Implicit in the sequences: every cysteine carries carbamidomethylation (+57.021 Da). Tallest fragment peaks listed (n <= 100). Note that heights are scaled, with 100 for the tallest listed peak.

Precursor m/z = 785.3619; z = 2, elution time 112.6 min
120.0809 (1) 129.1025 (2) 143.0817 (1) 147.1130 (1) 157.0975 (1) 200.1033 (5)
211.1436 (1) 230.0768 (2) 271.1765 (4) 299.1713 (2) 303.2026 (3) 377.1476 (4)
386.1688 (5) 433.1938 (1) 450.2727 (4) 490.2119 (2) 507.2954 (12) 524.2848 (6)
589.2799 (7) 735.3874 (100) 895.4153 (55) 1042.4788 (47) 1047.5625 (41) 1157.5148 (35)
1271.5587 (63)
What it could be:
1. [Carbamyl]-VGVNDFCPMGFGVK [80%]
Observed mass: 1568.709 Da
Fragment annotation: 735.39 y7, 1271.56 y11, 895.42 y8, 1042.48 y9, 1157.51 y10, 507.30 y5, 589.28 int(PMGFGV), 200.10 b2, 386.17 int(GVND), 271.18 a3, 377.15 int(NDF), 450.27 y4, 303.20 y3, 299.17 b3, 490.21 int(PMGFG), 230.08 int(ND), 129.10 y1-H2O, 143.08 b1, 157.10 int(GV), 433.19 int(PMGF), 147.11 y1, 120.08 imm. F

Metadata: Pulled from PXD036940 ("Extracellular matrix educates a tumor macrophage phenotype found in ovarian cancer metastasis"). Species: Homo sapiens. The proteins were cleaved with trypsin. The instrument in this experiment was Q Exactive.